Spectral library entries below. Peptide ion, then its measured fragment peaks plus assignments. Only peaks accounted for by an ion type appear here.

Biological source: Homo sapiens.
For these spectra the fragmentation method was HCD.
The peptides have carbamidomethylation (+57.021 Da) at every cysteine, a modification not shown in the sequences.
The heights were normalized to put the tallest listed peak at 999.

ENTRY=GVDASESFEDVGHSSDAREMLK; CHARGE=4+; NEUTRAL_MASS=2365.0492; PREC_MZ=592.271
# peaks
102.055 ... 84 immonium E
110.071 ... 41 immonium H
120.081 ... 150 immonium F
129.102 ... 999 a(2)
130.086 ... 108 y(1)-NH3
141.066 ... 45 internal AS-H2O
147.113 ... 144 y(1)
157.097 ... 291 b(2)
159.076 ... 266 internal AS
187.072 ... 200 internal DA
189.087 ... 132 internal SE-CO
199.072 ... 78 internal SE-H2O
203.066 ... 38 internal SD
207.112 ... 72 internal SF-CO
217.082 ... 136 internal SE
235.106 ... 55 internal SF
256.092 ... 72 internal DAS-H2O
260.196 ... 45 y(2)
272.124 ... 202 b(3)
274.103 ... 55 internal DAS
304.113 ... 37 internal SES
374.212 ... 171 y(6)^2
479.175 ... 34 internal SFED
574.269 ... 41 y(15)^3
587.288 ... 53 y(10)^2
603.276 ... 53 y(16)^3
615.798 ... 143 y(11)^2
665.333 ... 146 y(12)^2
722.847 ... 187 y(13)^2
747.419 ... 68 y(6)
778.361 ... 47 y(14)-H2O^2
787.367 ... 170 y(14)^2
860.901 ... 200 y(15)^2
895.911 ... 63 y(16)-NH3^2
904.417 ... 410 y(16)^2
959.933 ... 67 y(17)-H2O^2
968.945 ... 72 y(17)^2
1012.452 ... 124 y(18)^2
1036.515 ... 82 y(9)
END
Posterior probability: 0.99

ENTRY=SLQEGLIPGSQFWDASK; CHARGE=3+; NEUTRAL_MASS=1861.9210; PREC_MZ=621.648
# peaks
101.071 ... 171 immonium Q
102.055 ... 139 immonium E
120.081 ... 580 immonium F
127.087 ... 89 internal PG-CO
129.102 ... 251 y(1)-H2O
130.087 ... 184 y(1)-NH3
143.118 ... 115 internal GL-CO
147.113 ... 359 y(1)
155.082 ... 211 internal PG
159.091 ... 121 immonium W
171.113 ... 40 internal GL
173.129 ... 340 a(2)
183.114 ... 37 b(2)-H2O
187.072 ... 38 internal EG
199.181 ... 168 internal LI-CO
201.124 ... 237 b(2)
216.134 ... 47 y(2)-H2O
227.175 ... 81 internal LI
230.112 ... 42 internal QE-CO
234.145 ... 153 y(2)
240.098 ... 46 internal QE-H2O
242.113 ... 87 internal PGS
242.149 ... 84 internal LQ
258.108 ... 137 internal QE
300.155 ... 140 internal EGL
305.183 ... 204 y(3)
315.129 ... 111 internal QEG
329.182 ... 47 b(3)
370.171 ... 110 internal PGSQ
420.209 ... 160 y(4)
428.213 ... 112 internal LQEG
432.207 ... 37 y(7)-H2O^2
449.180 ... 41 internal FWD
497.233 ... 146 b(5)-H2O
515.243 ... 82 b(5)
517.243 ... 51 internal PGSQF
552.760 ... 144 y(10)-H2O^2
553.261 ... 189 y(10)-H2O^2 M+1
561.764 ... 999 y(10)^2
600.333 ... 110 a(6)
606.288 ... 256 y(5)
610.319 ... 116 b(6)-H2O
611.308 ... 43 b(6)-NH3
618.301 ... 41 y(11)^2
628.330 ... 237 b(6)
741.405 ... 39 b(7)
753.359 ... 297 y(6)
864.384 ... 36 y(7)-NH3
881.412 ... 34 y(7)
968.445 ... 127 y(8)
1008.433 ... 42 y(9)-NH3
1025.467 ... 257 y(9)
1104.509 ... 46 y(10)-H2O
1122.522 ... 432 y(10)
END
Posterior probability: 0.99

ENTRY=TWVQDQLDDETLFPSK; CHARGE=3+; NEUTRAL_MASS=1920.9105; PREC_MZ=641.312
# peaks
101.071 ... 59 immonium Q
102.055 ... 187 immonium E
120.081 ... 442 immonium F
129.102 ... 214 y(1)-H2O
130.086 ... 169 y(1)-NH3
147.113 ... 280 y(1)
157.097 ... 30 y(3)-H2O^2
159.091 ... 55 immonium W
185.092 ... 100 internal PS
187.144 ... 90 internal TL-CO
197.128 ... 66 internal TL-H2O
200.139 ... 24 internal VQ-CO
201.122 ... 70 internal LD-CO
215.139 ... 94 internal TL
217.082 ... 35 internal DE-CO
217.135 ... 32 internal FP-CO
227.066 ... 34 internal DE-H2O
228.134 ... 116 internal VQ
229.118 ... 88 internal LD
231.061 ... 72 internal DD
234.145 ... 166 y(2)
244.093 ... 148 internal QD
245.076 ... 115 internal DE
245.129 ... 27 internal FP
260.139 ... 272 a(2)
288.134 ... 598 b(2)
313.187 ... 91 y(3)-H2O
331.198 ... 999 y(3)
343.161 ... 35 internal VQD
372.151 ... 73 internal QDQ
387.204 ... 204 b(3)
460.258 ... 28 y(4)-H2O
471.219 ... 25 internal VQDQ
472.206 ... 25 internal DQLD
478.266 ... 450 y(4)
515.259 ... 92 b(4)
591.353 ... 133 y(5)
612.278 ... 32 b(5)-H2O
630.290 ... 112 b(5)
692.402 ... 267 y(6)
740.330 ... 74 b(6)-H2O
758.345 ... 145 b(6)
759.358 ... 65 y(13)-H2O^2
821.447 ... 117 y(7)
936.470 ... 175 y(8)
1051.495 ... 252 y(9)
END
Posterior probability: 0.99